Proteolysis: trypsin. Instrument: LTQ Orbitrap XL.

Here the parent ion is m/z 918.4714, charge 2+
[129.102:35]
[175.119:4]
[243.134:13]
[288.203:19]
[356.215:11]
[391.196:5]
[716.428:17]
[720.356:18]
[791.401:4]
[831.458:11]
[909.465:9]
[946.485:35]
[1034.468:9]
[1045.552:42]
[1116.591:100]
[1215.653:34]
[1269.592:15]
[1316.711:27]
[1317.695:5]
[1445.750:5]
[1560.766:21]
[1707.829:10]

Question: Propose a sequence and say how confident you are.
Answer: KFDETVAVDDVSLEIR (near certain)

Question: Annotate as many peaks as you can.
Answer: 175.119 = y1 | 243.134 = int LE | 288.203 = y2 | 356.215 = int LEI | 391.196 = b3 | 716.428 = y6 | 720.356 = b6 | 791.401 = b7 | 831.458 = y7 | 909.465 = p-H2O++ | 946.485 = y8 | 1045.552 = y9 | 1116.591 = y10 | 1215.653 = y11 | 1316.711 = y12 | 1445.750 = y13 | 1560.766 = y14 | 1707.829 = y15

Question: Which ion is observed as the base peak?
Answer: The peak at m/z 1116.591 belongs to y10, i.e. the last 10 residues (AVDDVSLEIR), charge 1+.

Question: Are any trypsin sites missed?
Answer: Yes, 1; the enzyme did not cut after K1.

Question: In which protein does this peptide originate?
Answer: Spermidine/putrescine import ATP-binding protein PotA (spuF, Q88CK1), residues 31 to 46.

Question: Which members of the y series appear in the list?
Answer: y1, y2, y6, y7, y8, y9, y10, y11, y12, y13, y14 and y15.